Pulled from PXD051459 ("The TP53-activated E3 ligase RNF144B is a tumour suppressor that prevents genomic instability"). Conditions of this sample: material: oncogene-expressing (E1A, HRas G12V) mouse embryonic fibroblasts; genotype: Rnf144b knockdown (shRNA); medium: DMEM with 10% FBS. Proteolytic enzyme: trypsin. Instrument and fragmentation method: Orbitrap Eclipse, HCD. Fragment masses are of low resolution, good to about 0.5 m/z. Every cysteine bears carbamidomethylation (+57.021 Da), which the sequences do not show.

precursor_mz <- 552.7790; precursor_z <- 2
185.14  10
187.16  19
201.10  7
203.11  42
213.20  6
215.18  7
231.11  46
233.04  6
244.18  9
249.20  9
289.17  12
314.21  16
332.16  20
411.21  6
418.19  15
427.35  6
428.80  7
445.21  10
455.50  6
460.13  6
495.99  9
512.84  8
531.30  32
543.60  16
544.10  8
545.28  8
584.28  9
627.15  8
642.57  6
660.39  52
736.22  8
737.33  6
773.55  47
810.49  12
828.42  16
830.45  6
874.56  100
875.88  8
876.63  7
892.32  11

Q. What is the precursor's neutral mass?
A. Evaluating 2 × (m/z − 1.00728) gives 1103.543 Da.

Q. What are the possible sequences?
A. TETLELENR
Chance of being right: 0.99

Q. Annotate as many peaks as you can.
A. 874.56: y7; 660.39: y5; 773.55: y6; 231.11: b2; 203.11: a2; 531.30: y4; 332.16: b3; 543.60: prec-H2O++; 314.21: b3-H2O; 418.19: y3; 289.17: y2; 445.21: b4; 428.80: y7-H2O++; 213.20: b2-H2O; 427.35: b4-H2O

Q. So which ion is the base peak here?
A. Identity of m/z 874.56: y7 - the last 7 residues (TLELENR), charge 1+.

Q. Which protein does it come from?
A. Kinesin-like protein (Kifc5b, E9PUA5), residues 156 to 164 (shared; other genes: 2).

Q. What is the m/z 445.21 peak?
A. Assignment for m/z 445.21: b4, i.e. the first 4 residues (TETL), charge 1+.